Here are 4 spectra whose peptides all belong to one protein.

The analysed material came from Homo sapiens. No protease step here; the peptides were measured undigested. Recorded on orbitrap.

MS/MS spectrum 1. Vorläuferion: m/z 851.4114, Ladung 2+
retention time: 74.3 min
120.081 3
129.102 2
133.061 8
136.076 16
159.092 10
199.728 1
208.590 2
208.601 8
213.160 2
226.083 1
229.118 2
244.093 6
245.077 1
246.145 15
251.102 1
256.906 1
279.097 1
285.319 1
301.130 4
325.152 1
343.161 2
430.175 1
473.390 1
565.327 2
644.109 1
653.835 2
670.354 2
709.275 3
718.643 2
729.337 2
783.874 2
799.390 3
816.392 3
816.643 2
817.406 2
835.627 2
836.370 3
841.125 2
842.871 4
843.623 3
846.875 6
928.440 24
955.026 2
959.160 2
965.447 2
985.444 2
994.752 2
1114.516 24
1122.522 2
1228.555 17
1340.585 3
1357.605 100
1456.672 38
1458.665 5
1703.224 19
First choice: IIRGDDEEWNEVLN (99%)
Fragment annotation: 133.061 is y_1 +N, 246.145 is y_2 +L, 670.354 is b_6, 799.390 is b_7 +E, 928.440 is b_8 +E, 1114.516 is b_9 +W, 1228.555 is b_10 +N, 1357.605 is b_11 +E, 1456.672 is b_12 +V, 229.118 is y_2-NH3, 1340.585 is b_11-NH3, 213.160 is internal-VL, 226.083 is internal-NE-H2O, 244.093 is internal-NE, 245.077 is internal-DE, 301.130 is internal-WN, 325.152 is internal-NEV-H2O, 343.161 is internal-NEV, 430.175 is internal-EWN, 159.092 is imm(W)

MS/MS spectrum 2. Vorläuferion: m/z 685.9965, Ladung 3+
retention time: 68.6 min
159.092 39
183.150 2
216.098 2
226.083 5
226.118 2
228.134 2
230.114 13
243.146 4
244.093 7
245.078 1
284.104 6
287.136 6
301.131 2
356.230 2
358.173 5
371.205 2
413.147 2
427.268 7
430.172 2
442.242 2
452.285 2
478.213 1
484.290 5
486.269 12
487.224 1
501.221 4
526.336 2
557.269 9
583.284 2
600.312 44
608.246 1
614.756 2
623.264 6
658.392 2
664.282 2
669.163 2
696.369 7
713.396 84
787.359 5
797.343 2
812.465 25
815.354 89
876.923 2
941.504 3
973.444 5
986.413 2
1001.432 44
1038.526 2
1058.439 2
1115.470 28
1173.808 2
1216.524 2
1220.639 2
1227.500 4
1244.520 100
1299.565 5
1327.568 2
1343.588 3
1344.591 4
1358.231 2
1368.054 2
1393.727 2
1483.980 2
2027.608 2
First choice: IRGDDEEWNEVLNKAGPN (99%)
Fragment annotation: 230.114 is y_2 +PN, 287.136 is y_3 +G, 358.173 is y_4 +A, 486.269 is y_5 +K, 600.312 is y_6 +N, 713.396 is y_7 +L, 812.465 is y_8 +V, 941.504 is y_9 +E, 442.242 is b_4, 557.269 is b_5 +D, 815.354 is b_7 +EE, 1001.432 is b_8 +W, 501.221 is b_8++, 1115.470 is b_9 +N, 1244.520 is b_10 +E, 1343.588 is b_11 +V, 583.284 is y_6-NH3, 696.369 is y_7-NH3, 1038.526 is y_10-NH3, 797.343 is b_7-H2O, 1227.500 is b_10-NH3, 876.923 is b_15-NH3++, 787.359 is a_7, 973.444 is a_8, 1216.524 is a_10, 216.098 is internal-NE-CO, 226.083 is internal-NE-H2O, 226.118 is internal-AGP, 228.134 is internal-LN, 243.146 is internal-NK, 244.093 is internal-NE, 245.078 is internal-DE, 301.131 is internal-WN, 356.230 is internal-LNK, 371.205 is internal-NKAG, 427.268 is internal-LNKA, 430.172 is internal-EWN, 159.092 is imm(W), 1344.591 is b_11 isotope

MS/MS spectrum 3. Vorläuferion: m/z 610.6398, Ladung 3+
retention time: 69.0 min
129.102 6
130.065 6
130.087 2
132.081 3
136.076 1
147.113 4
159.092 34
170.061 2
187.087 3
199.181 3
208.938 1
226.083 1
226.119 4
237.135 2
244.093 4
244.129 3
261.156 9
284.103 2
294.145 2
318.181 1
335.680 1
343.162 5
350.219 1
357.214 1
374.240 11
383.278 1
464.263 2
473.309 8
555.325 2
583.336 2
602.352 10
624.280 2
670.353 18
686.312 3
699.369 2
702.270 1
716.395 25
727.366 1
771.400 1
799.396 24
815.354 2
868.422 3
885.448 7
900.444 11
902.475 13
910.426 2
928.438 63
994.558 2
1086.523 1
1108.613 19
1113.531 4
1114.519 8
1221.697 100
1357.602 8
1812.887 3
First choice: IIRGDDEEWNEVLNK (99%)
Fragment annotation: 147.113 is y_1 +K, 261.156 is y_2 +N, 374.240 is y_3 +L, 473.309 is y_4 +V, 602.352 is y_5 +E, 716.395 is y_6 +N, 902.475 is y_7 +W, 383.278 is b_3 +IIR, 555.325 is b_5 +GD, 670.353 is b_6 +D, 335.680 is b_6++, 799.396 is b_7 +E, 928.438 is b_8 +E, 1114.519 is b_9 +W, 1357.602 is b_11 +NE, 129.102 is y_1-H2O, 130.087 is y_1-NH3, 244.129 is y_2-NH3, 357.214 is y_3-NH3, 699.369 is y_6-NH3, 885.448 is y_7-NH3, 910.426 is b_8-H2O, 199.181 is a_2, 771.400 is a_7, 900.444 is a_8, 1086.523 is a_9, 226.083 is internal-NE-H2O, 244.093 is internal-NE, 343.162 is internal-NEV, 159.092 is imm(W)

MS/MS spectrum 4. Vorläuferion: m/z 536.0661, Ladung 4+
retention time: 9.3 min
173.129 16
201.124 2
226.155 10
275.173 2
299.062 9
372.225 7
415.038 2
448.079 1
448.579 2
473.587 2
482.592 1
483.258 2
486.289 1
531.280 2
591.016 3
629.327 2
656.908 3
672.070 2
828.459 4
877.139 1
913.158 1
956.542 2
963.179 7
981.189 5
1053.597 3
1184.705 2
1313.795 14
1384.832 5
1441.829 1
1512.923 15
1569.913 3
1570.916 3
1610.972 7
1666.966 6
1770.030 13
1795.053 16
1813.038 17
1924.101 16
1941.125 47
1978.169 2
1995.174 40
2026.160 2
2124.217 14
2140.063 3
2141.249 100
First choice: SLKSDKKRKLEAKQEPKQ (99%)
Fragment annotation: 275.173 is y_2 +KQ, 372.225 is y_3 +P, 629.327 is y_5 +QE, 828.459 is y_7 +AK, 1610.972 is y_13, 1813.038 is y_15 +SD, 1941.125 is y_16 +K, 201.124 is b_2 +SL, 531.280 is b_5 +KSD, 1313.795 is b_11, 1384.832 is b_12 +A, 1512.923 is b_13 +K, 1770.030 is b_15 +QE, 1995.174 is b_17 +PK, 483.258 is y_4-H2O, 1924.101 is y_16-NH3, 173.129 is a_2, 2141.249 is precursor, 226.155 is internal-PK

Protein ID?
RNA cytidine acetyltransferase (NAT10, Q9H0A0).

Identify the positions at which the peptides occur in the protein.
IIRGDDEEWNEVLN (964-977), IIRGDDEEWNEVLNK (964-978), IRGDDEEWNEVLNKAGPN (965-982), SLKSDKKRKLEAKQEPKQ (987-1004).

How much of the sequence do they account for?
The peptides cover 37 of the 1025 residues, i.e. 4%.